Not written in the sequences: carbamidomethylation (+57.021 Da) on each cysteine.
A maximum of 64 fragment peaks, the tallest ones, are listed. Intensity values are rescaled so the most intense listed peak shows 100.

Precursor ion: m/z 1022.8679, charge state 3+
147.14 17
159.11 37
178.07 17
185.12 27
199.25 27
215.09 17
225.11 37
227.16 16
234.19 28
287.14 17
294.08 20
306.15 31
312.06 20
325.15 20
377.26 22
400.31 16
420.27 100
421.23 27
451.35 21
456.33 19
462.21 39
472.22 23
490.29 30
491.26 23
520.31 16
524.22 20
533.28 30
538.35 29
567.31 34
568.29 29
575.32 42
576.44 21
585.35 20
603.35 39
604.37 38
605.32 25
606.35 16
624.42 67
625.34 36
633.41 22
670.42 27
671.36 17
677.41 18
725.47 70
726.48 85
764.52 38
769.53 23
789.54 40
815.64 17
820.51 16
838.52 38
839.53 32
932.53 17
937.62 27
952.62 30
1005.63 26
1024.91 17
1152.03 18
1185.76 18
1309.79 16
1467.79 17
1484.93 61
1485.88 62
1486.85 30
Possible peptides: {"LLSHSLLVTLACHHPSDFTPAVHASLDK": 0.99}
Formula: C137H216N38O40S | Theoretical neutral mass: 3065.5757 Da | Backbone bonds with an ion: 14 of 27 | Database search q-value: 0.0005 | Stretches of unproven order: S3-H4, V8-A11, C12-H14, P15-D17, P20-A21, S25-D27
Annotation: 147.14: y1; 462.21: y4; 533.28: y5; 670.42: y6; 769.53: y7; 937.62: y9; 1185.76: y11; 1484.93: y14; 1152.03: y21²⁺; 227.16: b2; 451.35: b4; 538.35: b5; 764.52: b7; 575.32: b11²⁺; 677.41: b18³⁺; 1467.79: y14-NH3; 633.41: b6-H2O; 932.53: b17-H2O²⁺; 199.25: a2; 1485.88: y14+i

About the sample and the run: enzyme=trypsin. Fragmentation technique: HCD. Expect fragment mass errors of up to 0.5 m/z.